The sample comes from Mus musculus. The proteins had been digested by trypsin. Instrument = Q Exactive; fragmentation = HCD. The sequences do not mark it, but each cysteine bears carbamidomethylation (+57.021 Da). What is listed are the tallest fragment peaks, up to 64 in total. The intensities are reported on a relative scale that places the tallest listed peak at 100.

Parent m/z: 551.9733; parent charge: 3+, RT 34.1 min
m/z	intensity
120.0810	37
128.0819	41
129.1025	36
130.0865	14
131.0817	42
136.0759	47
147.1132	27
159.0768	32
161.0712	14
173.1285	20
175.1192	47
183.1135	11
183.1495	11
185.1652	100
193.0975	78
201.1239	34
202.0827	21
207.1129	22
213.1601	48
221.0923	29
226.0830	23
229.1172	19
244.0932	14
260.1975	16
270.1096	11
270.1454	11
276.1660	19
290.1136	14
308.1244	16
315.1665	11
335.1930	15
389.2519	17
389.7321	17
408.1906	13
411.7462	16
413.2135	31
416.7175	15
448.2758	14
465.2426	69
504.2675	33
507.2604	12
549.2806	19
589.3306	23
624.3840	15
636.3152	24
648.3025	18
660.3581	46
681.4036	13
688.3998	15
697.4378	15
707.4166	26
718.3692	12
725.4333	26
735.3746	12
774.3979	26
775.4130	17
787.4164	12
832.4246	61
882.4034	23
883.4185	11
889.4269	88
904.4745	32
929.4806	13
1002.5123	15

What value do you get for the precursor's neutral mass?
From (m/z − 1.00728) × 3 we get 1652.898 Da.

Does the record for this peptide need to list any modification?
No, none to report.

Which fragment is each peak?
147.1132 y1 +K | 408.1906 y3 +CT | 507.2604 y4 +V | 735.3746 y6 +EV | 832.4246 y7 +P | 416.7175 y7^2 | 929.4806 y8 +P | 465.2426 y8^2 | 624.3840 b5 | 725.4333 b6 +T | 411.7462 b7^2 +P | 129.1025 y1-18 | 130.0865 y1-17 | 707.4166 b6-18 | 697.4378 a6

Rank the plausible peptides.
KRPLETPPEVVCTK
Certainty: firm, 99%
Also possible: none

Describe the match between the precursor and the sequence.
The m/z calculates to 551.9713, so the error is +3.7 ppm.

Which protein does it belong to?
RNA-binding protein Nova-2 (Nova2, A0A1W2P872), residues 10 to 23.

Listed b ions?
b5, b6 and b7.